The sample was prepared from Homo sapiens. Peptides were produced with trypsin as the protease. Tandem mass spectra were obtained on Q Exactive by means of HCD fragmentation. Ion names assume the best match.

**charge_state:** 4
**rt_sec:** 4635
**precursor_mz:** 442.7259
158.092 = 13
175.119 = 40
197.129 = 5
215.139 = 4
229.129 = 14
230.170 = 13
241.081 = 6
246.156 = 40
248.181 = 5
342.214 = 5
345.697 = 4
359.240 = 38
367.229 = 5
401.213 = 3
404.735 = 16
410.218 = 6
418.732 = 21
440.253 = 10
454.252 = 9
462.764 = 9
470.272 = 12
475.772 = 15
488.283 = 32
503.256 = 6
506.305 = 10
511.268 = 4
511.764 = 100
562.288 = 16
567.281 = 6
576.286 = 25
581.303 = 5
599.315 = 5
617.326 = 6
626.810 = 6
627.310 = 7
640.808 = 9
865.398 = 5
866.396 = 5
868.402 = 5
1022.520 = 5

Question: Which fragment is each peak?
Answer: 175.119 is y1, 246.156 is y2, 359.240 is y3, 488.283 is y4, 617.326 is y5, 367.229 is b1, 418.732 is b5++, 454.252 is b6++, 1022.520 is b7, 511.764 is b7++, 576.286 is b8++, 640.808 is b9++, 158.092 is y1-NH3, 229.129 is y2-NH3, 342.214 is y3-NH3, 470.272 is y4-H2O, 599.315 is y5-H2O, 506.305 is b2-NH3, 345.697 is b4-NH3++, 410.218 is b5-NH3++, 503.256 is b7-NH3++, 567.281 is b8-H2O++, 230.170 is tag ion

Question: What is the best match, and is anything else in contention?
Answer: [+229.1629]-HRPSEADEEELAR
Probability: 0.99